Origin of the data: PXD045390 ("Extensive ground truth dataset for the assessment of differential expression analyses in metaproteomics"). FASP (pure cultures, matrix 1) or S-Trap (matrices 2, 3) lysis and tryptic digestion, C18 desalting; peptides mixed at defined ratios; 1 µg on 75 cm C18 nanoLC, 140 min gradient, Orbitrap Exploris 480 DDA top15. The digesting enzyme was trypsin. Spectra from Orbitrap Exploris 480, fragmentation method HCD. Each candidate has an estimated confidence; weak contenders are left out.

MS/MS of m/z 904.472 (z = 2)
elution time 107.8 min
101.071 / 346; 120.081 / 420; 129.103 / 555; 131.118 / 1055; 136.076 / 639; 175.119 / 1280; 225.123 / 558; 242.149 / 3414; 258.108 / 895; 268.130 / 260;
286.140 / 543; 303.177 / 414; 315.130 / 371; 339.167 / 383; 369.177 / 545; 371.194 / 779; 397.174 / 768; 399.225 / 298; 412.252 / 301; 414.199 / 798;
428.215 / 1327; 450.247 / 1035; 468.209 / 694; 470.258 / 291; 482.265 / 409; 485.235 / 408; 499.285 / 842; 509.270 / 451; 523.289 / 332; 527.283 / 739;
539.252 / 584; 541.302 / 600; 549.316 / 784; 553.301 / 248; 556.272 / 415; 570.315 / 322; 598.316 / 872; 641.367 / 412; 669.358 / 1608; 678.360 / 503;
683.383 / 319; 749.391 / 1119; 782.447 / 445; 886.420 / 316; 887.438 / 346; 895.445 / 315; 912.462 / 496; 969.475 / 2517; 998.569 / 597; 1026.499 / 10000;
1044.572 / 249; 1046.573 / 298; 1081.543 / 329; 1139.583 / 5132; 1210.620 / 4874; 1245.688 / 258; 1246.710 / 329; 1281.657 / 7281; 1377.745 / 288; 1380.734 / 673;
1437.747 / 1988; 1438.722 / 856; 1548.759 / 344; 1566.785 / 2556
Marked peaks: 175.119 y1 +R, 303.177 y2 +Q, 450.247 y3 +F, 549.316 y4 +V, 678.360 y5 +E, 749.391 y6 +A, 912.462 y7 +Y, 969.475 y8 +G, 485.235 y8^2, 1026.499 y9 +G, 1139.583 y10 +L, 1210.620 y11 +A, 1281.657 y12 +A, 1380.734 y13 +V, 1437.747 y14 +G, 1566.785 y15 +E, 242.149 b2 +IQ, 371.194 b3 +E, 428.215 b4 +G, 527.283 b5 +V, 598.316 b6 +A, 669.358 b7 +A, 782.447 b8 +L, 895.445 y7-NH3, 1548.759 y15-H2O, 225.123 b2-NH3, 509.270 b5-H2O, 499.285 a5, 258.108 QE internal, 268.130 EGV-H2O internal, 286.140 EGV internal, 315.130 QEG internal, 414.199 QEGV internal, 101.071 Imm-Q, 120.081 Imm-F, 136.076 Imm-Y
Best candidate: IQEGVAALGGYAEVFQR 99%
Theoretical neutral mass: 1806.9264 Da
Matched intensity: 82%
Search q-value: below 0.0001
Order taken from the database: I1-Q2